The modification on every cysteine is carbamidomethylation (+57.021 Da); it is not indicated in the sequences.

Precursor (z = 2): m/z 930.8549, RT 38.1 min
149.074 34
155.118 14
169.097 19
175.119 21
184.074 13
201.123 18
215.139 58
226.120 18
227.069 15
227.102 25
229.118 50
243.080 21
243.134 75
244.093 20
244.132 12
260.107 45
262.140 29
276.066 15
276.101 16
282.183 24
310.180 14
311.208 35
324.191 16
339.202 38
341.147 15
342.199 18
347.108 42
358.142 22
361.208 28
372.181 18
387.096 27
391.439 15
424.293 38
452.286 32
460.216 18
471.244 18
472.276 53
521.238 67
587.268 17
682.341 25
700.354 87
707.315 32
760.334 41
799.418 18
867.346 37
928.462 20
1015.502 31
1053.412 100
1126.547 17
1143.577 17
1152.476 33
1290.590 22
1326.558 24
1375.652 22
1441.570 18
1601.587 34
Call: M[+15.9949]QCDASVGECWCVDK [85%]; or M[+15.9949]QCDSAVGECWCVDK [15%]
More than one peptide fits the precursor and some of the fragments.
Modifications: oxidation on M1
Elemental formula: C73H113N21O28S4
Mass error: +0.3 ppm
Explained intensity: 21%
Bonds covered: 8 of 14
Measured neutral mass: 1859.695 Da
Ions assigned under the best match: y2-H2O = 244.13, y2 = 262.14, b2 = 276.10, y3 = 361.21, y4 = 521.24, y5 = 707.32, y6 = 867.35, y8 = 1053.41, y9 = 1152.48

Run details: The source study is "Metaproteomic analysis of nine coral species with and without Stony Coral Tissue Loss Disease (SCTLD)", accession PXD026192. The sample: organism: Dichocoenia stokesii; material: coral nubbin (tissue with skeleton). Protein digestion was performed with trypsin. The instrument used was Orbitrap Fusion Lumos.